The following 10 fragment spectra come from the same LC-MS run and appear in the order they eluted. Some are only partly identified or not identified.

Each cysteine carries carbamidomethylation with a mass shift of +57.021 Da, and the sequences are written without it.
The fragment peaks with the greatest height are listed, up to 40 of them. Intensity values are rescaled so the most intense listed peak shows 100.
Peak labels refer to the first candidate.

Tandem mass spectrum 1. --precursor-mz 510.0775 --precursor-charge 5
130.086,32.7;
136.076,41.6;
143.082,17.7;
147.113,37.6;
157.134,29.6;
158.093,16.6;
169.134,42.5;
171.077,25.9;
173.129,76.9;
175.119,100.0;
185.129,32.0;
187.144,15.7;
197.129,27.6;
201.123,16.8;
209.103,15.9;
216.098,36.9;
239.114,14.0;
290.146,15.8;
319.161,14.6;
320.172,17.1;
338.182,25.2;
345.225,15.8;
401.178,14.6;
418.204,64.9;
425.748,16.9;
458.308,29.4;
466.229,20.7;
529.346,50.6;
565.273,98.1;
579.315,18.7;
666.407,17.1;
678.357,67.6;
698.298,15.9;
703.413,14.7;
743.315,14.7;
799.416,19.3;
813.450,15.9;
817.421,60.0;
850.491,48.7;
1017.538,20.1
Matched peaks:
136.076	immonium Y
158.093	y1-NH3
175.119	y1
345.225	y3
425.748	y8++
458.308	y4
529.346	y5
666.407	y6
850.491	y8
Proposed peptide: KPVEEYKECHLALVPSHAIVAR
Confidence in the match: fairly high, 90%
Further peaks fit a co-eluting peptide: SLHTLFGDK [z=2] - y1 147.113, b2 201.123, y3 319.161, b3 338.182, y4 466.229, y5 579.315, y7 817.421

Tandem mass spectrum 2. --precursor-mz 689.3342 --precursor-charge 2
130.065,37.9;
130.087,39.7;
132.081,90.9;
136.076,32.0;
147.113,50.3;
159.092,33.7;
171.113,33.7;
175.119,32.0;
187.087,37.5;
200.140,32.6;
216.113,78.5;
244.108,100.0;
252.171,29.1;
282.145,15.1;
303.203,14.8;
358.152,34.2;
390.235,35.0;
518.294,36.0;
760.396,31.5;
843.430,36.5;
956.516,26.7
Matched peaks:
130.087	y1-NH3
147.113	y1
159.092	immonium W
216.113	a2
244.108	b2
303.203	y3
358.152	b3
390.235	y4
518.294	y6
760.396	y8
843.430	y9-CH4SO
956.516	y10-CH4SO
Proposed peptide: GWNLM[Oxidation]NQGASGVK
Confidence in the match: high, 99%

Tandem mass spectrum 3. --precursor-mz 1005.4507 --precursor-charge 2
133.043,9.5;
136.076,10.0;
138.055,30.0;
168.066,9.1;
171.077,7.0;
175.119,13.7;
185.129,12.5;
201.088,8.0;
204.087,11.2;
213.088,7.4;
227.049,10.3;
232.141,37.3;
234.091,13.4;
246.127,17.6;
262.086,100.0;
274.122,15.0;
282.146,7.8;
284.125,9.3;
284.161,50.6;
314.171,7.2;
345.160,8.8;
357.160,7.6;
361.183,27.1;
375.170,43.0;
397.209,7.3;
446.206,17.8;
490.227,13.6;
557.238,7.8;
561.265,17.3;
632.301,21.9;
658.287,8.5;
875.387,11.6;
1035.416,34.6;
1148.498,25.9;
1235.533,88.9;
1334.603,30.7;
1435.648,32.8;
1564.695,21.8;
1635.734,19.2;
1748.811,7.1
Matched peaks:
133.043	immonium C(cam)
175.119	y1
185.129	internal-LA
201.088	internal-AE
232.141	y2
234.091	a2
246.127	internal-CL-CO
262.086	b2
274.122	internal-CL
314.171	internal-LAE
345.160	internal-CLA
357.160	b3-H2O
361.183	y3
375.170	b3
446.206	b4
490.227	y4
557.238	b5-H2O
561.265	y5
632.301	y6
658.287	b6-H2O
875.387	y8
1035.416	y9
1148.498	y10
1235.533	y11
1334.603	y12
1435.648	y13
1564.695	y14
1635.734	y15
1748.811	y16
Proposed peptide: TCLAETVSLCNEAAEEGR
Confidence in the match: high, 99%

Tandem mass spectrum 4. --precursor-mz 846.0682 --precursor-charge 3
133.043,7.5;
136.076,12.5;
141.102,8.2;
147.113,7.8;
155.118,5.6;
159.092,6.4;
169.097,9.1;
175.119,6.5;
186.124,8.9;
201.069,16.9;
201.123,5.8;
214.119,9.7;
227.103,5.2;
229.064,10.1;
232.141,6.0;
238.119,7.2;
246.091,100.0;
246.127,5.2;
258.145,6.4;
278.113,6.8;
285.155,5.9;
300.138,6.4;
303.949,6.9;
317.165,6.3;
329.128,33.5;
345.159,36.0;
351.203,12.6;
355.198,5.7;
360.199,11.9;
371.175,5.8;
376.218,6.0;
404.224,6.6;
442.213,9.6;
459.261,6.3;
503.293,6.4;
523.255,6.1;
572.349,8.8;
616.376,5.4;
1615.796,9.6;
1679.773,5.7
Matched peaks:
133.043	immonium C(cam)
141.102	internal-AP-CO
147.113	y1
159.092	immonium W
169.097	internal-AP
186.124	internal-NV-CO
214.119	internal-NV
227.103	internal-PE
229.064	b2-NH3
246.091	b2
258.145	y2-NH3
285.155	internal-NVA
317.165	a3
329.128	internal-PAC
345.159	b3
355.198	internal-PEK
371.175	internal-CLP
376.218	y3
442.213	internal-PACL
523.255	y4
1615.796	y14-CH4SO
Proposed peptide: MNVAPACLPEKDWAESTLM[Oxidation]TQK
Confidence in the match: fairly high, 90%

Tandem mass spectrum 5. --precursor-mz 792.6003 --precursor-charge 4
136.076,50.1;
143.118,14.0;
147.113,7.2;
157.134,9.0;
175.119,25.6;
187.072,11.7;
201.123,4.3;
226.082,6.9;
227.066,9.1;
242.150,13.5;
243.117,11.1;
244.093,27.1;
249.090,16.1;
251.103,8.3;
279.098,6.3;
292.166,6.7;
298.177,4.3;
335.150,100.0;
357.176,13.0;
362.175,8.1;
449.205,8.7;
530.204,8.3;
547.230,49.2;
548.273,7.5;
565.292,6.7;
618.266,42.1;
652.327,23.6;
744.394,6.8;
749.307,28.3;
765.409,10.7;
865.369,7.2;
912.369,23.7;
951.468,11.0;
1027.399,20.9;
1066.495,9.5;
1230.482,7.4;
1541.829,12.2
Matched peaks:
136.076	immonium Y
175.119	y1
187.072	internal-AD
201.123	internal-IS
242.150	internal-LQ
244.093	internal-QD
251.103	internal-DY-CO
279.098	internal-DY
298.177	internal-PIS
335.150	y2
357.176	internal-LQD
530.204	y4-NH3
547.230	y4
618.266	y5
749.307	y6
865.369	b15++
912.369	y7
1027.399	y8
1230.482	b10
Proposed peptide: KLCADEECSHPISMAVALQDYMAPDCR
Confidence in the match: fairly high, 90%

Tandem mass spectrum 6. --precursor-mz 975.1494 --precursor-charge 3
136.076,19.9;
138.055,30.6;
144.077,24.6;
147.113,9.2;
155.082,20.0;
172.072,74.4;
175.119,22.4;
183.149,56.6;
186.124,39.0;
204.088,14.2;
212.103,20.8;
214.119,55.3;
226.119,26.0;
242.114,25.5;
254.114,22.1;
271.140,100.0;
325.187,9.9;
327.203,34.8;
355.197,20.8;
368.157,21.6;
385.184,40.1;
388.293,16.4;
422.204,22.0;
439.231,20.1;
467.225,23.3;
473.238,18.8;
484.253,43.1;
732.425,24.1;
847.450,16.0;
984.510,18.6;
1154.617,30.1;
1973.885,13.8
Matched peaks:
136.076	immonium Y
144.077	a2
147.113	y1
155.082	internal-GP
172.072	b2
186.124	internal-VN-CO
214.119	internal-VN
242.114	internal-SGP
254.114	b3-NH3
271.140	b3
327.203	internal-NVI
355.197	internal-ISGP
368.157	b4-NH3
385.184	b4
388.293	y3
467.225	b5-NH3
473.238	internal-PIFD
484.253	b5
732.425	y6
847.450	y7
984.510	y8
1154.617	y10
Proposed peptide: NGVNVISGPIFDYDYDGLHDTQDKIK
Confidence in the match: fairly high, 90%

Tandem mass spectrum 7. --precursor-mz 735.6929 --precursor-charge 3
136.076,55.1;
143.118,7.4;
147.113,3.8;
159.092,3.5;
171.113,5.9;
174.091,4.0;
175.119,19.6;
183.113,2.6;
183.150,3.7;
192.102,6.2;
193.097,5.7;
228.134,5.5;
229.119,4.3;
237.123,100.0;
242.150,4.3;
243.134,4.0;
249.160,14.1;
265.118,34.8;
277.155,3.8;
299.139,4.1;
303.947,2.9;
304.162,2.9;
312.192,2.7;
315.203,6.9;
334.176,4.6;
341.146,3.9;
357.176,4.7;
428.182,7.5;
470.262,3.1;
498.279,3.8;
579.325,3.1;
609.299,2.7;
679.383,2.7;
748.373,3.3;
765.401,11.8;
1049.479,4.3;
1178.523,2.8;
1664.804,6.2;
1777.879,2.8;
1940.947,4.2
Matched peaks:
136.076	immonium Y
143.118	internal-IG-CO
159.092	immonium W
171.113	internal-IG
175.119	y1
228.134	internal-GAV
229.119	internal-VE
237.123	a2
242.150	internal-IGA
243.134	internal-EL
249.160	internal-YI-CO
265.118	b2
277.155	internal-YI
334.176	internal-YIG
357.176	internal-GAVE
428.182	b3
498.279	y4-NH3
748.373	y6-NH3
765.401	y6
1049.479	y8-NH3
1178.523	y9-NH3
1664.804	y14
1777.879	y15
1940.947	y16
Proposed peptide: TYYIGAVELEWDYSPSRR
Confidence in the match: fairly high, 90%

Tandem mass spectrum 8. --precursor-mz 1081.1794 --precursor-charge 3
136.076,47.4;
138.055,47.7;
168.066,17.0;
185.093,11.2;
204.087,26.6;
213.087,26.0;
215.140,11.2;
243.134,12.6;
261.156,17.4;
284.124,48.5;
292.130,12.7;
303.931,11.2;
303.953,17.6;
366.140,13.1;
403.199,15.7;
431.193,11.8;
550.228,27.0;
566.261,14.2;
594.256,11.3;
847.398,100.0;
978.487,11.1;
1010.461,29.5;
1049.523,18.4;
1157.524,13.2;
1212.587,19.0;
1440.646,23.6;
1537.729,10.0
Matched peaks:
136.076	immonium Y
185.093	internal-PS
213.087	internal-PD
215.140	a2
243.134	b2
261.156	y3
284.124	internal-PDA
292.130	internal-YQ
431.193	internal-FPDA
550.228	y5
594.256	internal-PDAFY
847.398	y8
978.487	b8
1010.461	y9
1049.523	b9
1157.524	y10
1212.587	b10
1440.646	y13
1537.729	b14-H2O
Proposed peptide: ELLLEHQDAYQAGSVFPDAFYPSICEGGK
Confidence in the match: fairly high, 90%

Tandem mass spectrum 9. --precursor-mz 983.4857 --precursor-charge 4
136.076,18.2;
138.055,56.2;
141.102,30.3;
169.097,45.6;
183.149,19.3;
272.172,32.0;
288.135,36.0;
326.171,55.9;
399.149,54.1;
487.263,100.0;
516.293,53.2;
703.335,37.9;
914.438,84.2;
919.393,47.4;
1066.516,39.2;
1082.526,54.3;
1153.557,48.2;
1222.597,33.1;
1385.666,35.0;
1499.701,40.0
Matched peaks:
136.076	immonium Y
141.102	internal-AP-CO
169.097	internal-AP
272.172	y2
326.171	internal-PLD
399.149	internal-PADD
487.263	y4
516.293	b5
703.335	y6
914.438	b9
1066.516	y9
1082.526	b11
1153.557	b12
1222.597	y11
1385.666	y12
1499.701	y13
Proposed peptide: HPPLAPADDPAAFSMLAPLDPLGHNYGVYTVTDQSPR
Confidence in the match: fairly high, 90%

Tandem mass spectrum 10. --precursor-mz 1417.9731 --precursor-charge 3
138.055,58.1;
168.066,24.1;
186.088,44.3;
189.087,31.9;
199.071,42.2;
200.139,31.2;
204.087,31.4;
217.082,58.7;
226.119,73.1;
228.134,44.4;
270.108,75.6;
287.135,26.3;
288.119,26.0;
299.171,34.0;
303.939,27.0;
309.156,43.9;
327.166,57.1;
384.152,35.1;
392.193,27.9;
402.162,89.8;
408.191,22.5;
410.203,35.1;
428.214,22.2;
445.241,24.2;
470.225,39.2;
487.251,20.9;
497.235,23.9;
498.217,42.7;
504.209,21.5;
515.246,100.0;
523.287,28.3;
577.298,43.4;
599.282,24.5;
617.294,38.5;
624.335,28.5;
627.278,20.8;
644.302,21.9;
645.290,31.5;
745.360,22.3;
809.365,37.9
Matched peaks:
186.088	internal-AN
189.087	a2
199.071	b2-H2O
200.139	internal-NL-CO
217.082	b2
226.119	internal-PQ
228.134	internal-NL
270.108	b3-H2O
287.135	internal-TAN
288.119	b3
299.171	internal-ANL
309.156	internal-PQT-H2O
327.166	internal-PQT
384.152	b4-H2O
402.162	b4
408.191	y4
428.214	internal-PQTT
445.241	y5-CH4SO
487.251	a5
497.235	b5-H2O
498.217	b5-NH3
504.209	internal-ECLT
515.246	b5
644.302	b6-H2O
645.290	b6-NH3
745.360	y7-CH4SO
809.365	y7
Proposed peptide: DTANLFPQTTLTLSMQPDTEGTFDVECLTTDHYTGGM[Oxidation]K
Confidence in the match: low, 55%

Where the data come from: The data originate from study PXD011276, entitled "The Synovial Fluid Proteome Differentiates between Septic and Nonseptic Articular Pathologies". The sample under study is from Equus caballus. The sample: material: synovial fluid; health: osteochondrosis; extract: ProteoMiner low-abundance protein enrichment, on-bead tryptic digest. The proteins were cleaved with trypsin. These spectra were measured on Q Exactive.